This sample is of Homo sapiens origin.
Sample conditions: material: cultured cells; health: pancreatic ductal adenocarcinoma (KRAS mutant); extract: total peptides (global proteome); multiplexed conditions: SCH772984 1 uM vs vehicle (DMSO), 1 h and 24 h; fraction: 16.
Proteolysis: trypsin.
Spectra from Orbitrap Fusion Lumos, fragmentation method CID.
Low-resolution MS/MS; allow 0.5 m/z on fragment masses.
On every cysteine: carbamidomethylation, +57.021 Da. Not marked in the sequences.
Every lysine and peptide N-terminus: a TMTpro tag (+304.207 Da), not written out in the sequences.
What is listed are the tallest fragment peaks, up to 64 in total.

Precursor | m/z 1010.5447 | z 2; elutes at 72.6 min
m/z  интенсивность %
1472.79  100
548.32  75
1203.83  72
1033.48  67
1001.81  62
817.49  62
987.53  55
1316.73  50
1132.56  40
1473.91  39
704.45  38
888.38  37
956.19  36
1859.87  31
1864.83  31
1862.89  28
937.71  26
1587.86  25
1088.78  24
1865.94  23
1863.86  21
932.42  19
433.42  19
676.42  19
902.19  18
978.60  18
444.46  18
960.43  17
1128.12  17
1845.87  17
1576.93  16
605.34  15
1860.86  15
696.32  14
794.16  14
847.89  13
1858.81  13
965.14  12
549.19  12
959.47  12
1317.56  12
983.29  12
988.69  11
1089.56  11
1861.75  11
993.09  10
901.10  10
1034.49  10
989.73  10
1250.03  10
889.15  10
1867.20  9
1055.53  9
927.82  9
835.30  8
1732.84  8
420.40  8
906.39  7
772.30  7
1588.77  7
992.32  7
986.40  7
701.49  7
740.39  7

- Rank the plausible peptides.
  1. QDGVLAVTCAQEGVIR (very strong)

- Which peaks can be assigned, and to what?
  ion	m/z
y4	444.46
y6 +QE	701.49
y7 +A	772.30
y8 +C	932.42
y9 +T	1033.48
y10 +V	1132.56
y11 +A	1203.83
y12 +L	1316.73
y14 +GV	1472.79
y15 +D	1587.86
b1 +Q	433.42
b2 +D	548.32
b3 +G	605.34
b4 +V	704.45
b5 +L	817.49
b6 +A	888.38
b7 +V	987.53
b8 +T	1088.78
b12	1576.93
b14 +GV	1732.84
b15 +I	1845.87
a4	676.42
prec-H2O++	1001.81
b2 isotope	549.19
b7 isotope	988.69
y9 isotope	1034.49
y12 isotope	1317.56
y14 isotope	1473.91
y15 isotope	1588.77